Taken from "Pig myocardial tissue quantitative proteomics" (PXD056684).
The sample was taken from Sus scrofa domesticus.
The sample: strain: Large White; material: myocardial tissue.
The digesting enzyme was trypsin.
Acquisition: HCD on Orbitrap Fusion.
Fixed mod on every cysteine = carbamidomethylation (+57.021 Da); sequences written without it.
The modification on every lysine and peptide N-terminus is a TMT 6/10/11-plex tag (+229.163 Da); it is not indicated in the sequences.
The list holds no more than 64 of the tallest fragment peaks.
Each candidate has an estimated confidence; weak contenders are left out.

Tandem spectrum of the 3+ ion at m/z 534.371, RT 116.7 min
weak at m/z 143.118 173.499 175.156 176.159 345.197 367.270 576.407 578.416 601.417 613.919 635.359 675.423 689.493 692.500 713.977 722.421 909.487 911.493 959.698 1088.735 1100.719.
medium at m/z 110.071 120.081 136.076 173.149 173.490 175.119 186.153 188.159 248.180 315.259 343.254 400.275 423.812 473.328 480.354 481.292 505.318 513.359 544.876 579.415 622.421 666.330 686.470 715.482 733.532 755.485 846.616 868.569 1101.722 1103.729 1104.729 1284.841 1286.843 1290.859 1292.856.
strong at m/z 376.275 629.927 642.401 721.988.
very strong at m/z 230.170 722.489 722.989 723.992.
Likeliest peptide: IGLEIIKK
Match confidence: 99%
Competing matches: none found
Modified residues: only the fixed ones
Molecular formula: C67[13C]12H140N13[15N]3O17
Intensity explained: 39%
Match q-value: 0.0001
Fragment annotation: 376.28 = y1, 733.53 = y2, 367.27 = y2^2+, 846.62 = y3, 423.81 = y3^2+, 959.70 = y4, 480.35 = y4^2+, 1088.74 = y5, 544.88 = y5^2+, 601.42 = y6^2+, 629.93 = y7^2+, 343.25 = b1, 400.28 = b2, 513.36 = b3, 642.40 = b4, 755.49 = b5, 868.57 = b6, 315.26 = a1, 230.17 = whole tag